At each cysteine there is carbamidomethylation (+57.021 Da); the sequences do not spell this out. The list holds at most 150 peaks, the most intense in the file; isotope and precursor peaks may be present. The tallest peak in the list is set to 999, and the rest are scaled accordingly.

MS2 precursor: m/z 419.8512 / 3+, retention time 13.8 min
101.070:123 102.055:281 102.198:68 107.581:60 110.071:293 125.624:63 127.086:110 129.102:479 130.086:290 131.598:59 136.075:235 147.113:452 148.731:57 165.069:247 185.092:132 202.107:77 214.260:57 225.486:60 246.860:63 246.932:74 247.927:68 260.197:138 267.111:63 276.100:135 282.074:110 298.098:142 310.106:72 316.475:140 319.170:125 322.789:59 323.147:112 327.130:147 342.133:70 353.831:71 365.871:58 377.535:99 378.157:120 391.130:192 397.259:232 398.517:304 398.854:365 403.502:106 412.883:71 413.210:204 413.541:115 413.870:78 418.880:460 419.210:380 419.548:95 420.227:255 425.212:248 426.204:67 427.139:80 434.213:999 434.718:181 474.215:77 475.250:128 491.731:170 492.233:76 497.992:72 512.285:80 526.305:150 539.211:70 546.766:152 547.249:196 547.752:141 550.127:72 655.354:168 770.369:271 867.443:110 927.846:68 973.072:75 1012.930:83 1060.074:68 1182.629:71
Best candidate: M(ox)QDPDEEHLK
Confidence in the match: very high
Not ruled out: nothing close
PTMs: oxidation on M1; Elemental formula: C51H80N14O21S; Precursor mass error: -2.0 ppm; Bond coverage: 8 of 9; Taxon: Homo sapiens; Observed mass: 1256.532 Da; Stretches of unproven order: M1-Q2
Peak identities: 147.113: y1+, 260.197: y2+, 397.259: y3+, 526.305: y4+, 655.354: y5+, 770.369: y6+, 434.213: y7++, 491.731: y8++, 276.100: b2+, 391.130: b3+, 129.102: y1-H2O+, 130.086: y1-NH3+, 319.170: y5-H2O++, 425.212: y7-H2O++, 547.249: y9-NH3++, 327.130: b3-CH4SO+, 539.211: b5-CH4SO+, 398.517: precursor-CH4SO+++, 342.133: internal-PDE, 101.070: immonium Q, 102.055: immonium E, 110.071: immonium H, 398.854: precursor-CH4SO+++ isotope, 434.718: y7++ isotope, 492.233: y8++ isotope, 547.752: y9-NH3++ isotope

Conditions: The material is from Homo sapiens. Which fragmentation method? HCD.